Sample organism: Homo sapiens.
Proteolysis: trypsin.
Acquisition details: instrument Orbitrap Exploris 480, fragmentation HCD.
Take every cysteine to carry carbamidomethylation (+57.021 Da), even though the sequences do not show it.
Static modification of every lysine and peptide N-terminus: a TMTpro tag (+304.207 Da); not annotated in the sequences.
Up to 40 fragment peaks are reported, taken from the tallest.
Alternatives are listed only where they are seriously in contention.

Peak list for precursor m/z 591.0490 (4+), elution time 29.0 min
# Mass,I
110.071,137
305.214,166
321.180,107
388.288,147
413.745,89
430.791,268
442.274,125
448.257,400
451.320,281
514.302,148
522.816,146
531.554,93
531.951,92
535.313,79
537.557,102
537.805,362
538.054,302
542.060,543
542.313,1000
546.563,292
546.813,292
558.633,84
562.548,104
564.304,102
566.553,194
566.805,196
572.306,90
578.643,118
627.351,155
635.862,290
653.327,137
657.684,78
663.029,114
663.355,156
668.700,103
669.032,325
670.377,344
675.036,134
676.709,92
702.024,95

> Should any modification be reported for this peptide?
Yes, the following: phosphorylation on S5 and phosphorylation on S8.

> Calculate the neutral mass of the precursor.
From (m/z − 1.00728) × 4 we get 2360.167 Da.

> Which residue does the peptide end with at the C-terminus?
That is lysine (K).

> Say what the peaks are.
110.07 → immonium H
305.21 → whole tag
413.75 → b4²⁺
430.79 → y4²⁺
442.27 → b1
448.26 → b5-H3PO4²⁺
451.32 → y1
522.82 → y6-H3PO4²⁺
566.55 → parent-H3PO4⁴⁺
566.81 → parent-H3PO4⁴⁺ M+1
635.86 → y8-H3PO4²⁺
670.38 → b3

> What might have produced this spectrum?
HLDRS(ph)PES(ph)DRPRK (almost certain, 99%)